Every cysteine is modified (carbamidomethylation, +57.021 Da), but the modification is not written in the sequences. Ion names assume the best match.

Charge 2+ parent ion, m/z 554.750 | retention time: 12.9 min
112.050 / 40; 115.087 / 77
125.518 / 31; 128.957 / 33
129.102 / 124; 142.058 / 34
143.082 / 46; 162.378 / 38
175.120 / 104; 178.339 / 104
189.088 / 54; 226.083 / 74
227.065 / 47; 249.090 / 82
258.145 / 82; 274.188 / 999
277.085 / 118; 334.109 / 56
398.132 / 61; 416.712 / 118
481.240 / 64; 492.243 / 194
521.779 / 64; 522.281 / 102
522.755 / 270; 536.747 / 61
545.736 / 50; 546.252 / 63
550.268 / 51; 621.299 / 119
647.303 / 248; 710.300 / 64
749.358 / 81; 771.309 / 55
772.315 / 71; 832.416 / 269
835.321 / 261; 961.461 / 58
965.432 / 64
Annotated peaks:
175.120 y1 +R
274.188 y2 +V
647.303 y5 +EED
832.416 y7 +GK
416.712 y7++
961.461 y8 +E
481.240 y8++
277.085 b2 +M[+15.9949]E
334.109 b3 +G
835.321 b7
249.090 a2
522.755 precursor-CH4SO++
258.145 internal-KE
Match: M[+15.9949]EGKEEDVR - 99%
Mods: oxidation on M1
Chemical formula: C43H73N13O19S
Calculated mass: 1107.4866 Da
Intensity explained: 60%
Bond coverage: 6 of 8
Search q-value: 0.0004
Precursor neutral mass: 1107.485 Da
Stretches of unproven order: E5-D7

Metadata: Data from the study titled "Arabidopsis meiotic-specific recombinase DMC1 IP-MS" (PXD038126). Sample: Arabidopsis thaliana. The study searched for regulators of the meiotic recombinase DMC1 stability in Arabidopsis by anti-FLAG immunoprecipitation-mass spectrometry of DMC1-FLAG transgenic plants, with empty-vector (FLAG) plants used to remove background interactors. Candidate interactors were analysed for GO enrichment and DMC1 ubiquitination sites were mapped. Recorded for this sample: treatment: anti-FLAG immunoprecipitation. The proteins underwent trypsin digestion. Fragmentation was carried out by HCD, with Orbitrap Fusion Lumos as the instrument.